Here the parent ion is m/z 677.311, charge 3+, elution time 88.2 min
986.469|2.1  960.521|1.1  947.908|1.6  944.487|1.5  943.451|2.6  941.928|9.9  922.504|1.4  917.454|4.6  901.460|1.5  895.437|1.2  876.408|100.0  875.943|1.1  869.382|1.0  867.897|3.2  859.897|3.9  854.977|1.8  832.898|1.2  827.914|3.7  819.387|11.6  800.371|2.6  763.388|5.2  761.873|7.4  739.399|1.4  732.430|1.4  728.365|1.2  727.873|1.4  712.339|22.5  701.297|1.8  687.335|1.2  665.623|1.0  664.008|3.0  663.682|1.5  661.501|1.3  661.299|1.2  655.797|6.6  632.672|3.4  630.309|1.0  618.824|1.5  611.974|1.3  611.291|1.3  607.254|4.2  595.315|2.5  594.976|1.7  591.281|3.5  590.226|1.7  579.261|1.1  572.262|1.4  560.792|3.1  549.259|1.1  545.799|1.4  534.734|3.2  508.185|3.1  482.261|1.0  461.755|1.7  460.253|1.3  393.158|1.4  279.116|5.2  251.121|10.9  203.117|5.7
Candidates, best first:
  FMNDVLEICREPMSSMK | confident
Modifications: none
Chemical formula: C85H140N22O27S4
Intensity explained: 69%
Measured neutral mass: 2028.911 Da
Explained peaks:
m/z 876.408: y15^2+
m/z 712.339: y12^2+
m/z 819.387: y14^2+
m/z 251.121: a2
m/z 941.928: y16^2+
m/z 761.873: y13^2+
m/z 655.797: y11^2+
m/z 279.116: b2
m/z 607.254: b5
m/z 591.281: y10^2+
m/z 534.734: y9^2+
m/z 508.185: b4
m/z 590.226: b5-NH3
m/z 393.158: b3
m/z 611.291: b10^2+
m/z 579.261: a5

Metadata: Recorded for this sample: organism: acid mine drainage microbial community; material: biofilm; time: time point 0; setting: laboratory bioreactor, 40 °C, aerobic. The digest was prepared with trypsin. Spectra were acquired by CID fragmentation; the instrument was LTQ Orbitrap Velos.